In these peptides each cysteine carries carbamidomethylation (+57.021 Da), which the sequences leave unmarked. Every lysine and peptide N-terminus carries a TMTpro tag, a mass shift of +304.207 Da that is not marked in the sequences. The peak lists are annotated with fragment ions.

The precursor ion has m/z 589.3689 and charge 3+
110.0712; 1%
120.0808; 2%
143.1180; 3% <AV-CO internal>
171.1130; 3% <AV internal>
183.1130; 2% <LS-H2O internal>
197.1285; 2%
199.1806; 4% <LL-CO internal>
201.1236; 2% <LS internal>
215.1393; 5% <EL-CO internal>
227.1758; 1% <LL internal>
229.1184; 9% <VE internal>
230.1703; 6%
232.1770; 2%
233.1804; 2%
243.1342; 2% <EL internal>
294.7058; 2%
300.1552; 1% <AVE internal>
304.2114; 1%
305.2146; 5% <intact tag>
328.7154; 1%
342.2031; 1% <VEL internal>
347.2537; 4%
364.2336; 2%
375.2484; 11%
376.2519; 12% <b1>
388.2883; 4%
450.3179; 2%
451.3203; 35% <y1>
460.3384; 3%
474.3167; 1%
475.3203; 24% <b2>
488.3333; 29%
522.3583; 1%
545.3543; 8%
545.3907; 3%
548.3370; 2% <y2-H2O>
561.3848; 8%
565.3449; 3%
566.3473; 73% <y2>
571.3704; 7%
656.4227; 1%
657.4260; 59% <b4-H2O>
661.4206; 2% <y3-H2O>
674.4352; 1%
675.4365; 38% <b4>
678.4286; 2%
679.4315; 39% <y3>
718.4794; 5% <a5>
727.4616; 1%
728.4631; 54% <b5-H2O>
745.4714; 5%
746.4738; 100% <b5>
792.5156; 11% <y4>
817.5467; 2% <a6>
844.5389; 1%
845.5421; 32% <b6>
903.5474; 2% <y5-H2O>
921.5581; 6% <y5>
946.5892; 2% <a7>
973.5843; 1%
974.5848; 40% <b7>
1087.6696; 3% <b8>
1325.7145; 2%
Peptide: AVLSAVELLDK (confidence 0.99)
Modifications: only the fixed ones | Protein match: Inter alpha-trypsin inhibitor, heavy chain 4 (Itih4, F7EYF5) | Protein positions: 355-365 | Species: Rattus norvegicus | Observed mass: 1765.085 Da | Order not shown by the fragments: L3-S4

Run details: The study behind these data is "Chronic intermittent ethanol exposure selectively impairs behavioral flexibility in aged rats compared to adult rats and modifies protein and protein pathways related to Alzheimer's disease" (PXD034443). Species of origin: Rattus norvegicus. Recorded for this sample: material: hippocampus; time: young adult (8 weeks old at start); tmt mix: ethanol gavage and water gavage rats; fraction: 10. Cleaved with trypsin. Instrument for these spectra: Q Exactive HF.